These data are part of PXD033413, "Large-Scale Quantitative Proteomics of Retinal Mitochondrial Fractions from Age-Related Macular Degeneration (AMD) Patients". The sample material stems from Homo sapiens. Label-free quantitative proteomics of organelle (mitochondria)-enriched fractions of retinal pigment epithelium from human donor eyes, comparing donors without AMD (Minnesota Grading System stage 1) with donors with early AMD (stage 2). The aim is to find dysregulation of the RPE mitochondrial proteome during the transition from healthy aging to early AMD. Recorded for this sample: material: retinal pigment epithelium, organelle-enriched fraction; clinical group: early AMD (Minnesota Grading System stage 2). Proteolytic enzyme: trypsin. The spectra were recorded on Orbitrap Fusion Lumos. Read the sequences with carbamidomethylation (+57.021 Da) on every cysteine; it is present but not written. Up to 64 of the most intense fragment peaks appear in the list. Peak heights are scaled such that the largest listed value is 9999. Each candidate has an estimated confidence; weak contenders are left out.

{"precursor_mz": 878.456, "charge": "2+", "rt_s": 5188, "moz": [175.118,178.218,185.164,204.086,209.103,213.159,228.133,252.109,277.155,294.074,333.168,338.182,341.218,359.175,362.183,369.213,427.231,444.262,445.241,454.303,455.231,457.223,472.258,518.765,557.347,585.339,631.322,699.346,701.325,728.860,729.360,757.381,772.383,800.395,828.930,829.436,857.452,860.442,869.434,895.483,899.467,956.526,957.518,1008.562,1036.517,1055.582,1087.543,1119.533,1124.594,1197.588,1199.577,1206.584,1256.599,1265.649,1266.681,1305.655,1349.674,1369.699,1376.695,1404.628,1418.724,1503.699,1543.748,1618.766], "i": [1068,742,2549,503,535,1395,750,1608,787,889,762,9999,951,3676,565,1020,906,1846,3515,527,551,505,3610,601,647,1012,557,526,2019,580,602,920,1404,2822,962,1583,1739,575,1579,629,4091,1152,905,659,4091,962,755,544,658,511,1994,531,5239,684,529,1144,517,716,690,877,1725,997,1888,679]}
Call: VLSSLGYHVVTFDYR (confidence 99%)
Calculated monoisotopic mass: 1754.8992 Da; Explained intensity: 56%; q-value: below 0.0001; Protein's organism: Homo sapiens; Observed mass: 1754.897 Da
Annotation:
- 175.118: y1
- 185.164: a2
- 213.159: b2
- 338.182: y2
- 369.213: b4-H2O
- 457.223: int(GYHV)
- 518.765: y8²⁺
- 701.325: y5
- 728.860: y12²⁺
- 729.360: y12²⁺+i
- 772.383: y13²⁺
- 800.395: y6
- 828.930: y14²⁺
- 829.436: y14²⁺+i
- 857.452: b8
- 899.467: y7
- 956.526: b9
- 1036.517: y8
- 1055.582: b10
- 1199.577: y9
- 1256.599: y10
- 1369.699: y11
- 1418.724: b13
- 1543.748: y13